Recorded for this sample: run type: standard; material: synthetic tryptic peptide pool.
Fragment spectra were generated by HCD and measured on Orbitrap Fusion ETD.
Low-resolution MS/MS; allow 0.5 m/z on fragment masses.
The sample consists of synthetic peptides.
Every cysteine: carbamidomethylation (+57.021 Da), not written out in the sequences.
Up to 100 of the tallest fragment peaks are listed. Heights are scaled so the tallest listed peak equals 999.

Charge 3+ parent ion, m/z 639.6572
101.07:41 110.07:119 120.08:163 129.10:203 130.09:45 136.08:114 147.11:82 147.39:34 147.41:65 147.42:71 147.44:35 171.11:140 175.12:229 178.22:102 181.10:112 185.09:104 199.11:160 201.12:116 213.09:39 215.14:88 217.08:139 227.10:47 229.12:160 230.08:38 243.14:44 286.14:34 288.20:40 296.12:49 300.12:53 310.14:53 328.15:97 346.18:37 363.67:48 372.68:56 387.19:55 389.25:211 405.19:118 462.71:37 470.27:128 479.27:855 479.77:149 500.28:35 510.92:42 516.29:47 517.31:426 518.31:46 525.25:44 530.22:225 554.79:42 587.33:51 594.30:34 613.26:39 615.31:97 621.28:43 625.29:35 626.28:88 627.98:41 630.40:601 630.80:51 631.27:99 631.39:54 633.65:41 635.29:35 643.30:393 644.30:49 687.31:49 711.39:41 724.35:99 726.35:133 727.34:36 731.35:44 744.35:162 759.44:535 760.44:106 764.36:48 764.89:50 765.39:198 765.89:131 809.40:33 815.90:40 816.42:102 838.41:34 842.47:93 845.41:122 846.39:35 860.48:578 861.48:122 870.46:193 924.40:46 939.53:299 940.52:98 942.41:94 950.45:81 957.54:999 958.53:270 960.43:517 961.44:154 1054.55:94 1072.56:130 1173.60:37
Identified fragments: y1 +R 175.12, y6 845.41, y7 +D 960.43, y10 +AAA 1173.60, y10++ 587.33, b4 517.31, b5 +L 630.40, b6 +N 744.35, b9 +AAA 957.54, b9++ 479.27, b10 +D 1072.56, b2-H2O 215.14, b6-H2O 726.35, b9-H2O++ 470.27, b10-H2O 1054.55, H immonium 110.07, b4 isotope 518.31, y6 isotope 846.39, b9 isotope 958.53, y7 isotope 961.44
ID: MTHM[+15.9949]LNAAADRVKWTR (tentative); else M[+15.9949]THMLNAAADRVKWTR (speculative); else SEMGQLRQENELLQNK (speculative)
Measured neutral mass: 1915.950 Da